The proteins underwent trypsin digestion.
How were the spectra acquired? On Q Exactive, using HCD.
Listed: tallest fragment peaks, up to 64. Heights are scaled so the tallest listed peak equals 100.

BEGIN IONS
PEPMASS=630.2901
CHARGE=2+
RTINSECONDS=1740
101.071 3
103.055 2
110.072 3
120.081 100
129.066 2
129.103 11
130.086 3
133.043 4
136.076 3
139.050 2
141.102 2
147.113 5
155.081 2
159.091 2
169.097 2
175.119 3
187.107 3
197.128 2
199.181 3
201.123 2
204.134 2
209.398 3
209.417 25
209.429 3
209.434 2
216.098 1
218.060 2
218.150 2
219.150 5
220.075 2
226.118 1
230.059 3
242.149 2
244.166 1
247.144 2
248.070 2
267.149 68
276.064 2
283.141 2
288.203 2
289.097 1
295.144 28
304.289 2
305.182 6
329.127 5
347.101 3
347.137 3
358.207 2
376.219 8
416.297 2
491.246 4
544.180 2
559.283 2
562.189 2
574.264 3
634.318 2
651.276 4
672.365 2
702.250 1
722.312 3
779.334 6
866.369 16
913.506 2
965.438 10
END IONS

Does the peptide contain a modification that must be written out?
Yes, list carbamidomethylation on C7.

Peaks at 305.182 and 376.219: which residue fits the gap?
A gap of 71.037 fits alanine (A), residue mass 71.037.

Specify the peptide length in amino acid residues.
12 residues in total.

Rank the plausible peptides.
#1 FFVSGAC[+57.0215]DASAK (99%)

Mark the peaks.
mz,ion
101.071,internal GA-CO
120.081,immonium F
129.066,internal GA
129.103,y1-H2O
130.086,y1-NH3
133.043,immonium C(cam)
147.113,y1
169.097,internal VS-H2O
187.107,internal VS
201.123,y2-NH3
216.098,internal SGA
218.150,y2
219.150,internal FV-CO
247.144,internal FV
248.070,internal C[+57.0215]D-CO
267.149,a2
276.064,internal C[+57.0215]D
289.097,internal GAC[+57.0215]
295.144,b2
305.182,y3
347.101,internal AC[+57.0215]D
358.207,y4-H2O
376.219,y4
491.246,y5
651.276,y6
722.312,y7
779.334,y8
866.369,y9
965.438,y10

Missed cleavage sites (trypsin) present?
None.

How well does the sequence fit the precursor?
The calculated value is m/z 630.2899, and the resulting error is +0.3 ppm.